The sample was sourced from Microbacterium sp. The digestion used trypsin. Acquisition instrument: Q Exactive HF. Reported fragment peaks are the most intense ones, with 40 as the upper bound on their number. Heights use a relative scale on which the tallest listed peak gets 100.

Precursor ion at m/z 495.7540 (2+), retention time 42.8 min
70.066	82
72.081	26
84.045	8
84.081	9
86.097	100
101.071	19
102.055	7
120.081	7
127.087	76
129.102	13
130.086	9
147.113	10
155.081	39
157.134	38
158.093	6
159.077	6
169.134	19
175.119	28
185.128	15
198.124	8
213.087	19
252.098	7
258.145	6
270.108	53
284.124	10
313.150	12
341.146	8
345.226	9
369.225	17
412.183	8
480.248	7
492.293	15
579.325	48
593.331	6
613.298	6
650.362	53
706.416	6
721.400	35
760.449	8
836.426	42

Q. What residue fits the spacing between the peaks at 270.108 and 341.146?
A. The step is 71.038; alanine (A) has residue mass 71.037 and matches it.

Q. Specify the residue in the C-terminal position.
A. R, that is, arginine.

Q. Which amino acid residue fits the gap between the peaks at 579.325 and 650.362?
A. Gap: 71.037 | Match: alanine (A) | Residue mass: 71.037

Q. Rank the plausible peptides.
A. GPDAASFGIR (confident)

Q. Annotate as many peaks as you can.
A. 175.12 [y1] | 345.23 [y3] | 492.29 [y4] | 579.33 [y5] | 650.36 [y6] | 721.40 [y7] | 836.43 [y8] | 155.08 [b2] | 270.11 [b3] | 341.15 [b4] | 412.18 [b5] | 158.09 [y1-NH3] | 252.10 [b3-H2O] | 127.09 [a2] | 313.15 [a4] | 159.08 [internal-AS] | 213.09 [internal-PD] | 284.12 [internal-PDA] | 70.07 [imm P] | 86.10 [imm L/I] | 120.08 [imm F]

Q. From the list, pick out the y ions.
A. y1, y3, y4, y5, y6, y7 and y8.

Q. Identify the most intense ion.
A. Assignment for m/z 86.097: imm L/I, i.e. the immonium ion of leucine or isoleucine.

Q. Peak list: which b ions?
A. b2, b3, b4 and b5.